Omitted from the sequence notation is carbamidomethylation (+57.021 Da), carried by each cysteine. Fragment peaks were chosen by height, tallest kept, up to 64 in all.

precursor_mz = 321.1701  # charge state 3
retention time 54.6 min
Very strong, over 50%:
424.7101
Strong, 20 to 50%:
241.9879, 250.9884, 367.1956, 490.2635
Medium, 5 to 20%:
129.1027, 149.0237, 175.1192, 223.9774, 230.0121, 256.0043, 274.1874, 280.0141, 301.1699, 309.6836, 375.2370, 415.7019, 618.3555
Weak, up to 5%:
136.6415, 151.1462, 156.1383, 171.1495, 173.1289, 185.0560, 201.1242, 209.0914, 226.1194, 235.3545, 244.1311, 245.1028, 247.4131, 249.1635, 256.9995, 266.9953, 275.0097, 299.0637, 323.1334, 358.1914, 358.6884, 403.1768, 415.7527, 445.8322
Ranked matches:
* IDDKDTVR [0.99]
PTMs: none
Theoretical neutral mass: 960.4876 Da
Explained intensity: 59%
Backbone bonds with an ion: 7 of 7
Source protein: 5'(3')-deoxyribonucleotidase, cytosolic type (NT5C, Q8TCD5)
Protein positions: 143-150
Residues whose order the peaks leave open: none
Marked peaks: 175.1192: y1, 201.1242: a2, 244.1311: internal-DK, 274.1874: y2, 301.1699: y5-NH3^2, 309.6836: y5^2, 358.1914: y6-H2O^2, 367.1956: y6^2, 375.2370: y3, 415.7019: y7-H2O^2, 424.7101: y7^2, 490.2635: y4, 618.3555: y5

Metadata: Species sampled: Homo sapiens. Tandem mass spectra were obtained by HCD.